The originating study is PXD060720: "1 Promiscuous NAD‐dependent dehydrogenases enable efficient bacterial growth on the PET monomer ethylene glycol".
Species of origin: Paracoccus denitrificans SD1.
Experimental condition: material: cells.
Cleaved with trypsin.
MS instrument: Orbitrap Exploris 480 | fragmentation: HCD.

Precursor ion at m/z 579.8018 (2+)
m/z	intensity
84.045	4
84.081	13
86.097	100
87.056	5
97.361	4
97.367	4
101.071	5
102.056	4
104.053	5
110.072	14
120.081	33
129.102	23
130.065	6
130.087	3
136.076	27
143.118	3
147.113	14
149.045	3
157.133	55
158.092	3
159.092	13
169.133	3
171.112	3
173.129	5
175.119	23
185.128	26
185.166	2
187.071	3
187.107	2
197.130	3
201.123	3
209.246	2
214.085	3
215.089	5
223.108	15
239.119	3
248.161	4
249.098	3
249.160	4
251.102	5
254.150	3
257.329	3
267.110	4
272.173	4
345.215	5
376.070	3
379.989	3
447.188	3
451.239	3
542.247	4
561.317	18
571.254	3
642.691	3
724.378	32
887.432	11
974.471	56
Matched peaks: imm(L/I) (86.097), imm(Y) (136.076), a2 (157.133), y1-NH3 (158.092), imm(W) (159.092), int(LS-CO) (173.129), y1 (175.119), b2 (185.128), int(LS) (201.123), int(SY-CO) (223.108), int(SY) (251.102), b3-H2O (254.150), y4 (561.317), y5 (724.378), y6 (887.432), y7 (974.471)
Rank 1: ALSYYSWLR (prob. 0.99)
Calculated monoisotopic mass: 1157.5869 Da
Intensity explained: 64%
Bond coverage: 5 of 8
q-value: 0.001
Protein's organism: Paracoccus denitrificans
Measured neutral mass: 1157.589 Da
Residues the ladder does not order: A1-L2, S6-L8